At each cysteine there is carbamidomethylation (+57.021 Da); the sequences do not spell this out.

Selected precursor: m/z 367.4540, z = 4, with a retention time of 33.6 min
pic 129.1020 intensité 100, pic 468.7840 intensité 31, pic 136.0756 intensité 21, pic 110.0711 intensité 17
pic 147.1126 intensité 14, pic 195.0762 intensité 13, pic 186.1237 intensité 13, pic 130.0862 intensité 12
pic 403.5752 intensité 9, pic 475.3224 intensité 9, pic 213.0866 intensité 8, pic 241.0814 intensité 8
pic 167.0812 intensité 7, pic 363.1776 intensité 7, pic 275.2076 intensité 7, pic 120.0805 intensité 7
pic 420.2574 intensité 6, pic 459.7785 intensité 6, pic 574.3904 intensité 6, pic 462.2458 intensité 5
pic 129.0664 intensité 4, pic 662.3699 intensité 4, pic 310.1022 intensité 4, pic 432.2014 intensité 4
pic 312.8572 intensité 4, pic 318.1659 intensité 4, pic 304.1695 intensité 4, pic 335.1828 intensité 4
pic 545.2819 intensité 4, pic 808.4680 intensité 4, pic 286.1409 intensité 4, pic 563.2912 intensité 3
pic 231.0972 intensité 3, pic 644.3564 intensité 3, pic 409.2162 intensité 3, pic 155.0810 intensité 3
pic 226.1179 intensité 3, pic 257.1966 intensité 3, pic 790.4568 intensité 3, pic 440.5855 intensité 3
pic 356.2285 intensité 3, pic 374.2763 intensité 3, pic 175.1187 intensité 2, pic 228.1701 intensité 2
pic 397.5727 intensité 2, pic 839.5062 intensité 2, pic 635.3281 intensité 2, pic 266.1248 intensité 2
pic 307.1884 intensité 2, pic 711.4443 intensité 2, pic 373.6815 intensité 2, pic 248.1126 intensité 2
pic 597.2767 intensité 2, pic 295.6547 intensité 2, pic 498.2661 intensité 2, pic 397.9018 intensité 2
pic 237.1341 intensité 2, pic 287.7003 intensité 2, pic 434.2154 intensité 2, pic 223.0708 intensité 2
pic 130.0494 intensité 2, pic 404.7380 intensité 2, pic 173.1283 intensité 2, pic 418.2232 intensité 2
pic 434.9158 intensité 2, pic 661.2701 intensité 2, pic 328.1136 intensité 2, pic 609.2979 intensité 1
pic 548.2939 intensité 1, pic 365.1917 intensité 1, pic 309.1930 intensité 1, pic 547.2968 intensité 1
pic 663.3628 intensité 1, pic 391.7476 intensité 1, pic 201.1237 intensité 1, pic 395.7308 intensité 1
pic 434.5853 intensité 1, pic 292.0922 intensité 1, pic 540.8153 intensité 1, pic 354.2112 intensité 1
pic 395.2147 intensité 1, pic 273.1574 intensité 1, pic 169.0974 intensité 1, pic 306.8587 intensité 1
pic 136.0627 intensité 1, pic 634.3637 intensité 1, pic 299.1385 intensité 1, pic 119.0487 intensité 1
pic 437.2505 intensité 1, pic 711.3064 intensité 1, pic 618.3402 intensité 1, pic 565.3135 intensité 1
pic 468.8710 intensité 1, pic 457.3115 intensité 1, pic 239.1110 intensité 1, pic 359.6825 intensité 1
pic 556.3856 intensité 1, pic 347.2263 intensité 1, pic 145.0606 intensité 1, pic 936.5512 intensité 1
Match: EESGKPGAHVTVKK
Confidence in the match: very high
Modified residues: none | Molecular formula: C63H107N19O21 | Calculated mass: 1465.7889 Da | Mass error: -1.4 ppm | Explained intensity: 60% | Bonds covered: 10 of 13 | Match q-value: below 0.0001 | Source protein: Heterogeneous nuclear ribonucleoproteins A2/B1 (Hnrnpa2b1, O88569) | Protein positions: 100-113 | Observed mass: 1465.787 Da | Order taken from the database: S3-K5
Annotated peaks: 110.0711 immonium H, 129.1020 y1-H2O, 130.0862 y1-NH3, 147.1126 y1, 226.1179 internal-PGA, 231.0972 a2, 241.0814 b2-H2O, 257.1966 y2-H2O, 266.1248 b5 2+, 273.1574 internal-SGK, 275.2076 y2, 287.7003 y5 2+, 312.8572 y9 3+, 328.1136 b3-H2O, 347.2263 y6-H2O 2+, 354.2112 internal-KPGA, 356.2285 y6 2+, 363.1776 internal-PGAH, 365.1917 internal-GAHV, 374.2763 y3, 391.7476 y7 2+, 403.5752 y12 3+, 409.2162 internal-AHVT, 420.2574 y8 2+, 437.2505 internal-HVTV, 457.3115 y4-H2O, 459.7785 y9-H2O 2+, 462.2458 internal-PGAHV, 468.7840 y9 2+, 475.3224 y4, 556.3856 y5-H2O, 563.2912 internal-PGAHVT, 574.3904 y5, 711.4443 y6, 839.5062 y8, 936.5512 y9

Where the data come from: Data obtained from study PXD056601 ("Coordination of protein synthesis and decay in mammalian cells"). Organism of origin: Mus musculus. Protease for the digest: trypsin. Instrument used: Orbitrap Exploris 480. Fragmentation used: HCD.